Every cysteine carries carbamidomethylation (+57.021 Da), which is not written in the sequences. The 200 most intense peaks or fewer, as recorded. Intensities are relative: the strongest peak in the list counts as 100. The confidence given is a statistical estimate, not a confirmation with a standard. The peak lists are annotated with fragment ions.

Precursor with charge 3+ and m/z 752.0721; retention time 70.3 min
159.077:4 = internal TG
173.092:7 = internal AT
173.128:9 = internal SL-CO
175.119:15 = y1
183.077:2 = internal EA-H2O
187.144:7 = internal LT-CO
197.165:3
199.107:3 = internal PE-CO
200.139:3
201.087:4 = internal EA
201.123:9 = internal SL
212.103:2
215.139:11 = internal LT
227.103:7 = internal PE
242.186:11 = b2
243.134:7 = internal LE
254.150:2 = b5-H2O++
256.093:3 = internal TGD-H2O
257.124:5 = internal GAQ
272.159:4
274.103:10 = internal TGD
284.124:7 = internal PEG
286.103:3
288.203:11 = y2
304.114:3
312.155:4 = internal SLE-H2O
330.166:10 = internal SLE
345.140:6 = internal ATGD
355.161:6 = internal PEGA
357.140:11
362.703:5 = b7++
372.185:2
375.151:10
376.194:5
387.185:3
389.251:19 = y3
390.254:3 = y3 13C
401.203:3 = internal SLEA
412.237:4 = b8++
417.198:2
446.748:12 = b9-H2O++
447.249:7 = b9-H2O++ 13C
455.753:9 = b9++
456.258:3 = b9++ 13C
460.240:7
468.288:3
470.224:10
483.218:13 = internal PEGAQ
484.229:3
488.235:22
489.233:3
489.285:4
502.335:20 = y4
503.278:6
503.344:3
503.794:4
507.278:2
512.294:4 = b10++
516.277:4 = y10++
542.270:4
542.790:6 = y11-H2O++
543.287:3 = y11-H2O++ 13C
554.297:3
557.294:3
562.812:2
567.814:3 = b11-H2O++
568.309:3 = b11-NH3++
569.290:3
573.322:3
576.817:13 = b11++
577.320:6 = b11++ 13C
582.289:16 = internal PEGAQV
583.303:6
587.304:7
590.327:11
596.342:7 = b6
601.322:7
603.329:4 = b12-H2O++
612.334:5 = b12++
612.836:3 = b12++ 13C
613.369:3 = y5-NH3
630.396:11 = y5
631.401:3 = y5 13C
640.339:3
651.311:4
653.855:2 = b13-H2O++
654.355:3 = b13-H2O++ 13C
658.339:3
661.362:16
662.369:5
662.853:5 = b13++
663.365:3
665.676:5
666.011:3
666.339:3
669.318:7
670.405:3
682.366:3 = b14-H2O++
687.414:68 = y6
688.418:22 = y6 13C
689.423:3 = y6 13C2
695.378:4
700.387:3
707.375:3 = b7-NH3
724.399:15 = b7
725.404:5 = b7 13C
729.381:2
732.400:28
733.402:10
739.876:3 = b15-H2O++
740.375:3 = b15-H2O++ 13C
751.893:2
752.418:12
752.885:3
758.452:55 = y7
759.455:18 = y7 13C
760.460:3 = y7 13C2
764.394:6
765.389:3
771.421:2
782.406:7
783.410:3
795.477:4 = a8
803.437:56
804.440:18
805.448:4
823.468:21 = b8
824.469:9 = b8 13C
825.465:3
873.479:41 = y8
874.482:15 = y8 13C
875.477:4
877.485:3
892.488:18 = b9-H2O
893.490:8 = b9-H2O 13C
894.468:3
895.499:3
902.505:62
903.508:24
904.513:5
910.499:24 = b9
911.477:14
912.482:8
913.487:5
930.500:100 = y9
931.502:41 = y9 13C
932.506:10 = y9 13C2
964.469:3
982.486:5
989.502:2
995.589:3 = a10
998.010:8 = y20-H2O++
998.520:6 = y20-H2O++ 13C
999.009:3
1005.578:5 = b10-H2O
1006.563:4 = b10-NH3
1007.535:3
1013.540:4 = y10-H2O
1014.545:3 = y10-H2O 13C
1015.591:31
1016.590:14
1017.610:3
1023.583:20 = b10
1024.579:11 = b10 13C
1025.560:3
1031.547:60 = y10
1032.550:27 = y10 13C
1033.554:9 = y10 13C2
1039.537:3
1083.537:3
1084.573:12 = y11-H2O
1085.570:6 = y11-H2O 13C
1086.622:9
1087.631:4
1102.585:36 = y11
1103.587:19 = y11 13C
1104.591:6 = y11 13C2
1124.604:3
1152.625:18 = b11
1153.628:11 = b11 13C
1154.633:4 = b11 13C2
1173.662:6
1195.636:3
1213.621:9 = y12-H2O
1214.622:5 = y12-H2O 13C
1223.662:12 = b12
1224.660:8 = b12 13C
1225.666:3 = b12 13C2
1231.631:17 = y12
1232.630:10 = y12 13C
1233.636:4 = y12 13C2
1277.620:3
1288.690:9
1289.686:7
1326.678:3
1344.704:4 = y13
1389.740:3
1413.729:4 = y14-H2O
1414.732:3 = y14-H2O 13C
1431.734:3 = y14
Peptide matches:
1. KLPEGAQVSLEATGDAGQLTLR	99%
Mods: none; Error: -0.9 ppm; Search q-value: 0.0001; Order not shown by the fragments: K1-L2, P3-A6

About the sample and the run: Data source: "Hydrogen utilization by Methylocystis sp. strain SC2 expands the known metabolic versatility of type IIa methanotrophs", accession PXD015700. Material from Methylocystis hydrogenophila was analysed. The digesting enzyme was trypsin. For these measurements the instrument was Q Exactive.